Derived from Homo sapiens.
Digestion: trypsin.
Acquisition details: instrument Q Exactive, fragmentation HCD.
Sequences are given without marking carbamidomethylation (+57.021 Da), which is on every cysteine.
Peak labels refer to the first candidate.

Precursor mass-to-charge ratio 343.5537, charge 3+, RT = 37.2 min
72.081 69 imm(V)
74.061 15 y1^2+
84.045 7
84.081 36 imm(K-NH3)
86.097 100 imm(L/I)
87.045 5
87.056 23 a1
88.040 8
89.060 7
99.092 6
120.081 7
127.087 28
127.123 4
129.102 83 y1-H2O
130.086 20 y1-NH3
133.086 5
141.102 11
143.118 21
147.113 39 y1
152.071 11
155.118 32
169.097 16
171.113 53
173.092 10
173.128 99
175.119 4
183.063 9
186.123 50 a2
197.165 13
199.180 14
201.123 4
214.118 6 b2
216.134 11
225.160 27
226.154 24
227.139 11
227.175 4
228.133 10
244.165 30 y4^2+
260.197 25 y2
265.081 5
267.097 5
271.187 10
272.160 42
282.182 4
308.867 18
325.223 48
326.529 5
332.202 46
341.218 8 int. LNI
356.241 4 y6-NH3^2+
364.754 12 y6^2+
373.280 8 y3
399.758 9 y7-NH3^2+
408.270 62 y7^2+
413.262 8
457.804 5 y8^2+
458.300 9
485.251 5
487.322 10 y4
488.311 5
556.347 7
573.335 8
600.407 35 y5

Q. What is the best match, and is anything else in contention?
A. NVSKLNILK
Certainty: 99%